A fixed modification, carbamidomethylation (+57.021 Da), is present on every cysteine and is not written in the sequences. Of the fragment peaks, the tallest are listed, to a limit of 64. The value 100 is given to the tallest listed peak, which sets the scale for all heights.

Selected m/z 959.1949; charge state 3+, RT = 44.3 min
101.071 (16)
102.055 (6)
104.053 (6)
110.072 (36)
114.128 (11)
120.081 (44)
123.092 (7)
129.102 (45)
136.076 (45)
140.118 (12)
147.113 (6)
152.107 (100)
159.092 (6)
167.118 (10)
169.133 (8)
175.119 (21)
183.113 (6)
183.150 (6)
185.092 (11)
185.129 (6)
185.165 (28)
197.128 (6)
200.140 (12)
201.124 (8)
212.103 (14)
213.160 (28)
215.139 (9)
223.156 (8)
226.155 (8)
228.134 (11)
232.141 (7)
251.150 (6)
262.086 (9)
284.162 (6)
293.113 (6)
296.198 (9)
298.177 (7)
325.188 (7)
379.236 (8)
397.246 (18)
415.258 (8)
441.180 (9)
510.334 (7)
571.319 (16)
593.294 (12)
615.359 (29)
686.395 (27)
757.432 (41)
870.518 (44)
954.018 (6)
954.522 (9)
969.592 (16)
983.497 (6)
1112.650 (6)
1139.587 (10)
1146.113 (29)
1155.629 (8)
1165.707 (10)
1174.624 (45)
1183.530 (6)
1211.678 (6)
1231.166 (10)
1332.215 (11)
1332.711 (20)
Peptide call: IVTTLGPATDRDNNLEK[+68.0262]VIAAGANVVR (90%)
Mods: crotonylation on K17 | Elemental formula: C124H211N37O41 | Mass error: +2.3 ppm | Matched intensity: 40% | Bonds covered: 11 of 26 | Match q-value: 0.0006 | Species: Escherichia coli | Measured neutral mass: 2874.563 Da | Order not shown by the fragments: I1-V2, P7-E16, G22-V26
Marked peaks:
m/z 102.055: imm. E
m/z 175.119: y_1
m/z 185.165: a_2
m/z 213.160: b_2
m/z 296.198: b_3-H2O
m/z 397.246: b_4-H2O
m/z 415.258: b_4
m/z 510.334: b_5-H2O
m/z 615.359: y_6
m/z 686.395: y_7
m/z 757.432: y_8
m/z 870.518: y_9
m/z 969.592: y_10
m/z 1146.113: y_21 2+
m/z 1165.707: y_11
m/z 1174.624: y_22 2+
m/z 1231.166: y_23 2+
m/z 1332.215: y_25 2+
m/z 1332.711: y_25 2+ M+1

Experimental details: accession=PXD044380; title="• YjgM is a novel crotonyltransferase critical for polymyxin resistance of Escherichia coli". Biological source: Escherichia coli. The study asks whether lysine crotonylation occurs in Escherichia coli and how the crotonyltransferase YjgM affects polymyxin resistance through crotonylation of PmrA. Crotonylated peptides were enriched from whole-cell protein digests and analysed by LC-MS/MS. Only one wild-type run is deposited here. Experimental condition: material: whole-cell protein; genotype: wild type; extract: crotonyl-lysine peptide enrichment. Protease for the digest: trypsin. Precursors were fragmented using HCD; instrument: Q Exactive.